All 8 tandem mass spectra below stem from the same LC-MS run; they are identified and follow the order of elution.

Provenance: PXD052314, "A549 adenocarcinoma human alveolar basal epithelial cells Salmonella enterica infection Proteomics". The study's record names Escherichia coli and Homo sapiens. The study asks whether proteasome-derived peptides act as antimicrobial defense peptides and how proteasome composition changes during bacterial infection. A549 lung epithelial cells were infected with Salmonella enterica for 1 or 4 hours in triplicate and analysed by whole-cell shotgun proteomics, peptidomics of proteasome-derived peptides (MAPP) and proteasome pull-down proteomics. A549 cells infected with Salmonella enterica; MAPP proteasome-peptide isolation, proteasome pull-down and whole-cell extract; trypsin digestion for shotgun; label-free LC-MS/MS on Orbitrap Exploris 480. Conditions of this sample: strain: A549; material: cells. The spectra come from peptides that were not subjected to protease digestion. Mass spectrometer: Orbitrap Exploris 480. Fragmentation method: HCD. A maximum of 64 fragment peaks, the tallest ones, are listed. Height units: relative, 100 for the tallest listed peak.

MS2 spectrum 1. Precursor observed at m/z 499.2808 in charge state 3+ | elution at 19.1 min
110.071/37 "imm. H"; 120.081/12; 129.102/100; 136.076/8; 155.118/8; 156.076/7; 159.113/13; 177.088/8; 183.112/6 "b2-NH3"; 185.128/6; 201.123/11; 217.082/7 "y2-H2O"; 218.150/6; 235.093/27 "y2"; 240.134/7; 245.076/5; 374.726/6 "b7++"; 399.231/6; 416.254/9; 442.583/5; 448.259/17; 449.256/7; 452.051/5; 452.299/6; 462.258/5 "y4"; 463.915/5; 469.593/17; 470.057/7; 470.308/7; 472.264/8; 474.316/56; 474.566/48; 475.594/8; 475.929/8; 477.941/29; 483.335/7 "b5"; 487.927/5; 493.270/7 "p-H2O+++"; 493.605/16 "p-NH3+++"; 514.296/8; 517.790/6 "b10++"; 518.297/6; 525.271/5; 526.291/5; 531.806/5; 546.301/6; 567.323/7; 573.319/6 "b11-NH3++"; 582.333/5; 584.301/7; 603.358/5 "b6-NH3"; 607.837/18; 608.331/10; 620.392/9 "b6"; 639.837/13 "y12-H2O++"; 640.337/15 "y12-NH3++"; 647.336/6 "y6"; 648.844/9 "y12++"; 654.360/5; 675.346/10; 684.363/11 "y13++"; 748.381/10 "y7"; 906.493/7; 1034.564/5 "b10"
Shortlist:
1) KALGIHQTGQKVTD - confident, 99%
Protein: Transcriptional regulator QRICH1 (QRICH1, Q2TAL8)
Organism: Homo sapiens

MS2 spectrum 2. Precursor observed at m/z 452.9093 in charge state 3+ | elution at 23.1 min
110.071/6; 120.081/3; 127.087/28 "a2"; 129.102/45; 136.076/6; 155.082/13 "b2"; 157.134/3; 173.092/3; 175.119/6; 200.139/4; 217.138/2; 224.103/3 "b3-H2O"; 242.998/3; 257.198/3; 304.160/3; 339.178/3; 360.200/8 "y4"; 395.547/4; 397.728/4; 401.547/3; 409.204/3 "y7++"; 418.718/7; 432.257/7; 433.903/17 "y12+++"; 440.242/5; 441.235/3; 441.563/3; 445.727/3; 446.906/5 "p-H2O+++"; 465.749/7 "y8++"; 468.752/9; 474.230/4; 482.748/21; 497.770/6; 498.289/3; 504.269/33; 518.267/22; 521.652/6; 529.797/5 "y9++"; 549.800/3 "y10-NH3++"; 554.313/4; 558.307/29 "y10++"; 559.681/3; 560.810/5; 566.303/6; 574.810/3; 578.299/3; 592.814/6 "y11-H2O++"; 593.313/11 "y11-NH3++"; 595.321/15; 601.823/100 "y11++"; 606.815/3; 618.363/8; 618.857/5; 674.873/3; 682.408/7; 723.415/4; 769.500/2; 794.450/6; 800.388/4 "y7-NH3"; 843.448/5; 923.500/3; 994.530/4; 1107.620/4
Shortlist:
1) GPSGKLWRDGRGA - confident, 99%
Protein: Glyceraldehyde-3-phosphate dehydrogenase (GAPDH, P04406)
Organism: Homo sapiens

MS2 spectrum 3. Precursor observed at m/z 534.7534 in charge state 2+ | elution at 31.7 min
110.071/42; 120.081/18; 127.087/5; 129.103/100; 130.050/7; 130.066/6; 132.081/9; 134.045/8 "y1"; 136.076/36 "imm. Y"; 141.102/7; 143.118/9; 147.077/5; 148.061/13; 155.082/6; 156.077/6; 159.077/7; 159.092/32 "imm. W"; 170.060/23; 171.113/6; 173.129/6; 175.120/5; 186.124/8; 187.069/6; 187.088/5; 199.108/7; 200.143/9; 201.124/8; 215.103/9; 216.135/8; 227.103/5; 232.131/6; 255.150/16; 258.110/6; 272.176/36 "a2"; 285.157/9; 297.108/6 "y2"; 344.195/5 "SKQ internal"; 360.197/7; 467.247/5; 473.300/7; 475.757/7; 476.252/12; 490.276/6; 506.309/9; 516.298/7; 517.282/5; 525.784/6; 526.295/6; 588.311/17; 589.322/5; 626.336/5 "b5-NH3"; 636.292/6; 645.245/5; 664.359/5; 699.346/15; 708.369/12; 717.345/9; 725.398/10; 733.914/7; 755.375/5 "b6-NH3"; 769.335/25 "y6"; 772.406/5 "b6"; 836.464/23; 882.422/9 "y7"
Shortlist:
1) WISKQEYD - confident, 98%

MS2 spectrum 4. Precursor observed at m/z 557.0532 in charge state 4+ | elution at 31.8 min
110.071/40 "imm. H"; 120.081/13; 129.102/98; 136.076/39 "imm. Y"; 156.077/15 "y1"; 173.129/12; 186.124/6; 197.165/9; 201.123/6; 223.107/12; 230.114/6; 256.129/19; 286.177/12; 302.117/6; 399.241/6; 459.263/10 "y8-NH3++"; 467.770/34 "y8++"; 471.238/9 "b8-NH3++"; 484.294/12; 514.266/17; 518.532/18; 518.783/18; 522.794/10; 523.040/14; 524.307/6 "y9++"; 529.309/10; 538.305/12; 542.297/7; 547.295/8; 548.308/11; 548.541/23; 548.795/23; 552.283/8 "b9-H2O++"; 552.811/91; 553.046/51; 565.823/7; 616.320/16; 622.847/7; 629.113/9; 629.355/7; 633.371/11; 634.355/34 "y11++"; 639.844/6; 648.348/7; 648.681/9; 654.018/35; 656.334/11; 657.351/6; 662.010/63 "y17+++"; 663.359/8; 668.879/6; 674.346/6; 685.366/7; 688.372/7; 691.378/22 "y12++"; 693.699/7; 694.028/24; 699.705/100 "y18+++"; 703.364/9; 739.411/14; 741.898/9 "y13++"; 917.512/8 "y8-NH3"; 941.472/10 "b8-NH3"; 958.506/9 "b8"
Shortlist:
1) KLTRDETNYGIPQRALRGH - fairly confident, 90%
Protein: Small ribosomal subunit protein RACK1 (RACK1, P63244)
Organism: Homo sapiens

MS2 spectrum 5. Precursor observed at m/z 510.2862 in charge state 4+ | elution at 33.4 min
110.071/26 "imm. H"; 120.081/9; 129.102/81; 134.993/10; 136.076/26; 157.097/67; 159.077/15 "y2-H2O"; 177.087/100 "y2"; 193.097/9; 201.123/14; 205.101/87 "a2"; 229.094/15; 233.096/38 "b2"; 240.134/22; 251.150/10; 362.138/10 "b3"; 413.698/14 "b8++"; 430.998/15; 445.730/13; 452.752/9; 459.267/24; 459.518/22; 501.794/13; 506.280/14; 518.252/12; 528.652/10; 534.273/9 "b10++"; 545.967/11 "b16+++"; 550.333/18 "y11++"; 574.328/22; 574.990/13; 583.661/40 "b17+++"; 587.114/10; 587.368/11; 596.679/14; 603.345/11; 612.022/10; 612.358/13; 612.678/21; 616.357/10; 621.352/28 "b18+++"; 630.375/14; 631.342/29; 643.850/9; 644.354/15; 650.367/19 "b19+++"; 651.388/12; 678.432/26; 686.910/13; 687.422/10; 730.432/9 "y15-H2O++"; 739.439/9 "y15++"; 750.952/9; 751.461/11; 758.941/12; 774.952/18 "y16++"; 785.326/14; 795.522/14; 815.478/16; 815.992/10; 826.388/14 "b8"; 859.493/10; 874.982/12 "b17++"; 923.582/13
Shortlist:
1) TMEKAGAHLQGGAKRVIISA - confident, 99%
Protein: Glyceraldehyde-3-phosphate dehydrogenase (GAPDH, P04406)
Organism: Homo sapiens

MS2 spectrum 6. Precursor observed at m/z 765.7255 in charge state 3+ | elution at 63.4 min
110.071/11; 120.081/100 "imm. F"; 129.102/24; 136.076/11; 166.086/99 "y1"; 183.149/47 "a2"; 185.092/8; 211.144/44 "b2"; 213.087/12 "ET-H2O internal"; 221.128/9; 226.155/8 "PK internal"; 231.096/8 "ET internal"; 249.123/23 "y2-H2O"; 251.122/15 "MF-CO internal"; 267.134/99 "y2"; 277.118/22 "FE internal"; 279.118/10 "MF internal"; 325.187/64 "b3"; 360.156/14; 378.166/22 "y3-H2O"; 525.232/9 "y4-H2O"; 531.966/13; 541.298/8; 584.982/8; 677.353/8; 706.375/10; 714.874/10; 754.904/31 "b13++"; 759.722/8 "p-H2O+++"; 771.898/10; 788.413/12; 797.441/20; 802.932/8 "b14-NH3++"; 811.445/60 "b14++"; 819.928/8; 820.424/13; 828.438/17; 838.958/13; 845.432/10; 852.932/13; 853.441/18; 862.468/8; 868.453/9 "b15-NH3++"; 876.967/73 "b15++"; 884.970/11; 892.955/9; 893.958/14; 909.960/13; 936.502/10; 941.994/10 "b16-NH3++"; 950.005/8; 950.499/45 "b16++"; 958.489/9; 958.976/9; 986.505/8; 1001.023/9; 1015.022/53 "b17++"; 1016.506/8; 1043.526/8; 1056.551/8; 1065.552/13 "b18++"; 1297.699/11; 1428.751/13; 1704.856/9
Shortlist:
1) PLNPKANREKMTQIMFETF - fairly confident, 90%

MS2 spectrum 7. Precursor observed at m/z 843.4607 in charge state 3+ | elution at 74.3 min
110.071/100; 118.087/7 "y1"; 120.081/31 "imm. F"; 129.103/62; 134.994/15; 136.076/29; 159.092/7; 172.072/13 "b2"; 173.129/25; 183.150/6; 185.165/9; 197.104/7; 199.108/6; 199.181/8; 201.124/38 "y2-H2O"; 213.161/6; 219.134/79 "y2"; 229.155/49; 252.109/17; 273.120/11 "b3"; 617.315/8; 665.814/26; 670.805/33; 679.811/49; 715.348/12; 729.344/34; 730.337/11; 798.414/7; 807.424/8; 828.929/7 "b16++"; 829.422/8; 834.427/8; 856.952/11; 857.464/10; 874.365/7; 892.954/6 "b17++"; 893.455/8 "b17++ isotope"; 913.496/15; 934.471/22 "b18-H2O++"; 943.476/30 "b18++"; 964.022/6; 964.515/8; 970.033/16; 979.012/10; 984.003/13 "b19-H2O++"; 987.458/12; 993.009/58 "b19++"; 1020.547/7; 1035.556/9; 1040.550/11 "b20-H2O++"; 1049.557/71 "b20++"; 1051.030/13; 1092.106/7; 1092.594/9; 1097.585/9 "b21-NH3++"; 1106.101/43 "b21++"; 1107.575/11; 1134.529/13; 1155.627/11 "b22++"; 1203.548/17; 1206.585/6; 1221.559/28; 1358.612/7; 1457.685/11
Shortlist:
1) GNTPSFGSKIIRGPEDQTVLLVTV - fairly confident, 90%
Protein: DNA polymerase delta subunit 2 (POLD2, P49005)
Organism: Homo sapiens
Probably mixed in: HNGESVSYLFSHVPL, 2+, precursor 843.42. Ions: y2 229.155, b2 252.109, b8 874.365, b9 987.458, b10 1134.529, b11 1221.559, b12 1358.612, b13 1457.685

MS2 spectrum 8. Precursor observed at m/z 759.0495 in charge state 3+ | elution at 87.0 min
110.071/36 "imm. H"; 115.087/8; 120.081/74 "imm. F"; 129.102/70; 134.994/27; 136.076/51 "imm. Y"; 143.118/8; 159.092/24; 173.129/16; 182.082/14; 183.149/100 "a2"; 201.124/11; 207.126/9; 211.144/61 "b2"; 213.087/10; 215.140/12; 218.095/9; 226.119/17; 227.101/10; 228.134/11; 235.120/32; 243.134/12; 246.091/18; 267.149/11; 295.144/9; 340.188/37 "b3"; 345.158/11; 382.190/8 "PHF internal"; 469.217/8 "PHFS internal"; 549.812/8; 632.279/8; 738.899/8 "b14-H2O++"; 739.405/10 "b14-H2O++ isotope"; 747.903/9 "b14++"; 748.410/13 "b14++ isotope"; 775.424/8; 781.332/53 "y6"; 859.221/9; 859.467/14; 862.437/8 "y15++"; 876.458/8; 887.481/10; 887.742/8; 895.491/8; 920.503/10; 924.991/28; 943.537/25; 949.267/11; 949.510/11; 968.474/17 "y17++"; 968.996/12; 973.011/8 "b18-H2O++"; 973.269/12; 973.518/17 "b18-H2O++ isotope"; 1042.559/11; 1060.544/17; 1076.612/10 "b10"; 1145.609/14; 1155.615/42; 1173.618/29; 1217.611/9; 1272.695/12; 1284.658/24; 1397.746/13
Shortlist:
1) PLEPDVRAVVVGFDPHFSYM - fairly confident, 90%
Protein: Glycerol-3-phosphate phosphatase (PGP, A6NDG6)
Organism: Homo sapiens